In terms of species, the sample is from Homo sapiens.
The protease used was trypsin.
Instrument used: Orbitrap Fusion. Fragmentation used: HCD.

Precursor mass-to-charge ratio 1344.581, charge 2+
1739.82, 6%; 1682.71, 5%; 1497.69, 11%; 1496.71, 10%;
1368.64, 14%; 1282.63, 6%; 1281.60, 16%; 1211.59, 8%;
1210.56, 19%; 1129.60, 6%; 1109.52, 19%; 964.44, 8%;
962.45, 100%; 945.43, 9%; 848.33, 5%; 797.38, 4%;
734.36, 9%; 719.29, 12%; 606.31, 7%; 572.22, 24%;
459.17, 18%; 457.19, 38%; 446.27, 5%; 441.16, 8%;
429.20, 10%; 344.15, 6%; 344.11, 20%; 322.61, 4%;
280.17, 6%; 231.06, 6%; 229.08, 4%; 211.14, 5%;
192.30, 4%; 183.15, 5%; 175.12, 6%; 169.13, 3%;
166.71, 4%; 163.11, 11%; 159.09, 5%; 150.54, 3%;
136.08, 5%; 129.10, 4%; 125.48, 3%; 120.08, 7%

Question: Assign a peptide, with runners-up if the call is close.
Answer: [+42.0106]-ADDLDFETGDAGASATFPMQC[+57.0215]SALR
Probability: 99%

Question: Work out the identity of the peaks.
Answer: immonium F (120.08), y1 (175.12), b2 (229.08), int. DD (231.06), b3 (344.11), a4 (429.20), y4 (446.27), b4 (457.19), int. DDLD (459.17), b5 (572.22), y5 (606.31), b6 (719.29), y6 (734.36), b7 (848.33), y8-NH3 (945.43), y8 (962.45), y9 (1109.52), y10 (1210.56), y11 (1281.60), y12 (1368.64), y14 (1496.71), y17 (1739.82)

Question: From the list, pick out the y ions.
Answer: y1, y4, y5, y6, y8, y9, y10, y11, y12, y14 and y17.

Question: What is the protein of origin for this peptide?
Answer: Eukaryotic translation initiation factor 5A-1 (EIF5A, P63241), residues 2 to 26 (not unique: other genes encoding it, 1).